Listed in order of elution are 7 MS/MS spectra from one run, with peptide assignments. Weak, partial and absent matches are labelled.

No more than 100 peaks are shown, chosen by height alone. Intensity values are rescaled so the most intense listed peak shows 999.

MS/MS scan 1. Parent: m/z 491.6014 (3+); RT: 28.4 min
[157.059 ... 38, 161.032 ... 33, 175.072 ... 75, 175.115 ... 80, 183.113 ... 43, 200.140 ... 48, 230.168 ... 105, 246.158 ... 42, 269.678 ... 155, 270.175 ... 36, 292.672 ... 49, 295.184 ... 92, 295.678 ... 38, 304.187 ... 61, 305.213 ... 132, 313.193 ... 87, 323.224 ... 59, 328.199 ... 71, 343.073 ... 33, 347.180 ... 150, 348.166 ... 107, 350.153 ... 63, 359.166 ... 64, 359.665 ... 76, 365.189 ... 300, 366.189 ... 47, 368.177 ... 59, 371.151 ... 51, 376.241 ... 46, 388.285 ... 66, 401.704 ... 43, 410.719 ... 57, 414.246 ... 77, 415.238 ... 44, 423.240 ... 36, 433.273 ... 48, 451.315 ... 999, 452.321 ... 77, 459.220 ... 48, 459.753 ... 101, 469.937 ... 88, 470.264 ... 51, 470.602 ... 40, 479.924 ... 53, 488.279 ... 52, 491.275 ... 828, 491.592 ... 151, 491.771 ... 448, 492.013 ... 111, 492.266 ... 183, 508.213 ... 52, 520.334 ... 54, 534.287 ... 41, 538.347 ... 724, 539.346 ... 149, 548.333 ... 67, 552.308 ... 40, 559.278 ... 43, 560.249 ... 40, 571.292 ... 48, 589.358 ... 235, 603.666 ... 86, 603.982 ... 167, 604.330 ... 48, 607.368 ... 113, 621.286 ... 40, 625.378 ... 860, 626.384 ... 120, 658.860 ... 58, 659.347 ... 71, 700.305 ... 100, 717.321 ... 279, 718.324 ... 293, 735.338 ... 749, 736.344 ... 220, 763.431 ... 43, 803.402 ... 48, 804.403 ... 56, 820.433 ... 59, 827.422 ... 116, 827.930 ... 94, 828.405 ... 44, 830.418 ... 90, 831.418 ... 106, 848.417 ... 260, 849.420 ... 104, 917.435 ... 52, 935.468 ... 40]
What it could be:
#1 (tmtpro)-DEADLSSK(tmtpro), 35%
#2 something else, 65%
Neutral mass: 1471.782 Da
Peak assignments: 269.68 y(2)^2+, 304.19 y(3)-18^2+, 305.21 tag ion, 313.19 y(3)^2+, 451.32 y(1), 452.32 y(1) 13C, 520.33 y(2)-18, 538.35 y(2), 539.35 y(2) 13C, 607.37 y(3)-18, 625.38 y(3), 626.38 y(3) 13C, 717.32 b(4)-18, 735.34 b(4), 736.34 b(4) 13C, 820.43 a(5), 830.42 b(5)-18, 848.42 b(5), 849.42 b(5) 13C, 917.44 b(6)-18, 935.47 b(6)

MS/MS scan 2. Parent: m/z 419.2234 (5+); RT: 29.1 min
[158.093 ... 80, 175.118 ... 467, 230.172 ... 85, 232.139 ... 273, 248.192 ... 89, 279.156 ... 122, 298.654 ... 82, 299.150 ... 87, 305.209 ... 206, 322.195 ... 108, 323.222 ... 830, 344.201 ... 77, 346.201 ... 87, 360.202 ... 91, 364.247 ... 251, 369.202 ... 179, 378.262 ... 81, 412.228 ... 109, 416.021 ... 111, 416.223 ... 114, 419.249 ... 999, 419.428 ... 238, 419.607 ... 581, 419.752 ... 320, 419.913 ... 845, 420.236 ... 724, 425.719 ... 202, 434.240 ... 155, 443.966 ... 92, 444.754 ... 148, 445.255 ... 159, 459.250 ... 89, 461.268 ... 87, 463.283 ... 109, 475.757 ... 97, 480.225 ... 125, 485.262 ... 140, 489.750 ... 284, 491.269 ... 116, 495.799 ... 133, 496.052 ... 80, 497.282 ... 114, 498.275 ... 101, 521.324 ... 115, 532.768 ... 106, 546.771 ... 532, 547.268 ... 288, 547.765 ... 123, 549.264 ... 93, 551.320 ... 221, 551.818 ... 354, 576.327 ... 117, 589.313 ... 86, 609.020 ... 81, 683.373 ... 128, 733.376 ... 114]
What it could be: unidentified
Neutral mass: 2091.081 Da

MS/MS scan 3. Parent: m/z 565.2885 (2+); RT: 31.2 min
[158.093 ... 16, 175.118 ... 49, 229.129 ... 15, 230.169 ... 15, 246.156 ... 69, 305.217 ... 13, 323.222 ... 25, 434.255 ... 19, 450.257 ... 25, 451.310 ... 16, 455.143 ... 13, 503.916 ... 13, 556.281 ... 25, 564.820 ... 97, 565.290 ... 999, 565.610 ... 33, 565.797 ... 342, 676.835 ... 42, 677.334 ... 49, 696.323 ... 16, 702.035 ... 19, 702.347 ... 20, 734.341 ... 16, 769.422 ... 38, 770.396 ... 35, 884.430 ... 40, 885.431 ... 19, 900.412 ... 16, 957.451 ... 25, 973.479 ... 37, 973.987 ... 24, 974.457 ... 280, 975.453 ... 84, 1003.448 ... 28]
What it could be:
#1 (tmtpro)-EFSSEAR, 30%
#2 something else, 70%
Neutral mass: 1128.562 Da
Peak assignments: 158.09 y(1)-17, 175.12 y(1), 229.13 y(2)-17, 246.16 y(2), 434.26 b(1), 556.28 precursor-18^2+, 565.29 precursor^2+, 696.32 y(6), 884.43 b(5), 885.43 b(5) 13C

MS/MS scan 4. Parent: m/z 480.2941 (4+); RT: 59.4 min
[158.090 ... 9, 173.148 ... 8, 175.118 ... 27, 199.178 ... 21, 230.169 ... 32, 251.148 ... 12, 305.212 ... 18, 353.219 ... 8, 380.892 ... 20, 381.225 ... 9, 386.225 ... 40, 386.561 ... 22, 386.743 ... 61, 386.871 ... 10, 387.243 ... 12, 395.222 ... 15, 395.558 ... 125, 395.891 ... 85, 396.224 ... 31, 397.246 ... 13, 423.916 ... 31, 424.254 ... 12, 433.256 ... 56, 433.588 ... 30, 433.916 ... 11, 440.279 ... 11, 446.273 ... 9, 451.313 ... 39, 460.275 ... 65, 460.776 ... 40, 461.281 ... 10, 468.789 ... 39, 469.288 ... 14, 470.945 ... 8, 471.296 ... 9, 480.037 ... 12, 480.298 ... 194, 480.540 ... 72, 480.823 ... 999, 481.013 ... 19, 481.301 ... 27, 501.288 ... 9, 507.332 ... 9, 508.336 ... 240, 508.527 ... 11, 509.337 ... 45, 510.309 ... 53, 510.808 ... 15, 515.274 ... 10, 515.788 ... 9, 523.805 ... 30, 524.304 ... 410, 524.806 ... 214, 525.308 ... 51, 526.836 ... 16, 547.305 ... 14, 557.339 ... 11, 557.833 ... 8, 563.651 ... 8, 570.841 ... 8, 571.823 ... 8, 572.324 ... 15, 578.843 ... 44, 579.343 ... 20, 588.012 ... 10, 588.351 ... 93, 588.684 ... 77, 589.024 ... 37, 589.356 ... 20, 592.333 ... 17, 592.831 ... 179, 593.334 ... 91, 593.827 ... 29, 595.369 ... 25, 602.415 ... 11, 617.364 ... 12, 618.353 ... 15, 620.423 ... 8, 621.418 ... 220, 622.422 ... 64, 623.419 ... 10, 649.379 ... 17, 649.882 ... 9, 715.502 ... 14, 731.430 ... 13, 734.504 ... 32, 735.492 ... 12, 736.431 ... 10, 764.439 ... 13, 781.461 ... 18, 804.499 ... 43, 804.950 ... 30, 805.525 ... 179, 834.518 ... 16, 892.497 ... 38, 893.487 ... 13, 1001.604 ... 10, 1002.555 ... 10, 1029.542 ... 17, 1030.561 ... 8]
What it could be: unknown
Neutral mass: 1917.147 Da

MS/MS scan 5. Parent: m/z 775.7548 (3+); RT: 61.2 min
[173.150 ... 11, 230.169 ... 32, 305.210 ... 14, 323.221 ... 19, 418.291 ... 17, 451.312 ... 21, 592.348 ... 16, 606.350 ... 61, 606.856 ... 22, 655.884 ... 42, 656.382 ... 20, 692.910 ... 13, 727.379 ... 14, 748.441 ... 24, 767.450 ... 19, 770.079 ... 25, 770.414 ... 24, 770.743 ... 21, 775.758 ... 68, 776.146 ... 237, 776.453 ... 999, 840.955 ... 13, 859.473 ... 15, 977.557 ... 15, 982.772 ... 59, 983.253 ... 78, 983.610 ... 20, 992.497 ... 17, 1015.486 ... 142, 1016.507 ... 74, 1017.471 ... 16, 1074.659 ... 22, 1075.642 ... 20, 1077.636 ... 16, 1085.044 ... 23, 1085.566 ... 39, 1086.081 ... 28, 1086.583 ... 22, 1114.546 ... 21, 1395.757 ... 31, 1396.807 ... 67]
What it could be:
#1 (tmtpro)-TVVSGLVNHVPLEQMQNR, 60%
#2 something else, 40%
Neutral mass: 2324.243 Da
Peak assignments: 305.21 tag ion, 606.35 b(9)^2+, 606.86 b(9)^2+ 13C, 655.88 b(10)^2+, 656.38 b(10)^2+ 13C, 748.44 b(5), 770.08 precursor-17^3+, 770.41 precursor-17^3+ 13C, 770.74 precursor-17^3+ 13C2, 1015.49 y(8), 1114.55 y(9)

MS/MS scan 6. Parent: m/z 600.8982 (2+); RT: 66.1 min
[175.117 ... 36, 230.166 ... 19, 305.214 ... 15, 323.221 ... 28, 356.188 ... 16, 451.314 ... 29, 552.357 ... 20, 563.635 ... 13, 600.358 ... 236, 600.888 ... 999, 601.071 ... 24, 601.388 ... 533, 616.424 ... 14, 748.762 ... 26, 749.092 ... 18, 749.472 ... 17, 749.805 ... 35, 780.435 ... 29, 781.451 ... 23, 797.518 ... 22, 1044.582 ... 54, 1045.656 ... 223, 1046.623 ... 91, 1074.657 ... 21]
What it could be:
#1 (tmtpro)-VLVLVPTR, 55%
#2 something else, 45%
Neutral mass: 1199.782 Da
Peak assignments: 175.12 y(1), 305.21 tag ion, 356.19 y(3)-17, 616.42 b(3), 797.52 y(7)

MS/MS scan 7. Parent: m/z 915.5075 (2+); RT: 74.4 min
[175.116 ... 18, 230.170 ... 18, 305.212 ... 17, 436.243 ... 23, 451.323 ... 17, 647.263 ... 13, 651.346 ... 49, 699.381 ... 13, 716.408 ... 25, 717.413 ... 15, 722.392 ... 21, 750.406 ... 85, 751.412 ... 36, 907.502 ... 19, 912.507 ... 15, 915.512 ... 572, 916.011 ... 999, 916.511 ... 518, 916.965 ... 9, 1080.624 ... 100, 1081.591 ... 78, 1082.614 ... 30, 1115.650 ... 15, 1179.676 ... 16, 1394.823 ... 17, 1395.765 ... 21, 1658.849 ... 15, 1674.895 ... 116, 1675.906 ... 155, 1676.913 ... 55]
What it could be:
#1 (tmtpro)-MSQVPAPVPLMSLR, 85%
#2 something else, 15%
Matched intensity: 80%
Neutral mass: 1829.000 Da
Peak assignments: 175.12 y(1), 305.21 tag ion, 436.24 b(1), 651.35 b(3), 699.38 y(6)-17, 716.41 y(6), 717.41 y(6) 13C, 750.41 b(4), 751.41 b(4) 13C, 915.51 precursor^2+, 916.01 precursor^2+ 13C, 916.51 precursor^2+ 13C2, 1080.62 y(10), 1179.68 y(11)

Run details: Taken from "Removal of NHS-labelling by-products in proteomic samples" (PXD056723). The study covers Homo sapiens and Bos taurus. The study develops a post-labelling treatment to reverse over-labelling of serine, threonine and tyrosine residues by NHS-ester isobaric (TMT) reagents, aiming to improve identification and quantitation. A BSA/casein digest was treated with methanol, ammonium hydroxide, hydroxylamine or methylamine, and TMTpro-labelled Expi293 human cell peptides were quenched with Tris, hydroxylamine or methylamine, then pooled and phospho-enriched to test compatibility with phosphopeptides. The sample: strain: Expi293; material: cell line tryptic peptides; treatment: Tris quench. Proteins were subjected to digestion with trypsin. The fragmentation method was HCD, and the measurements were made on Orbitrap Ascend.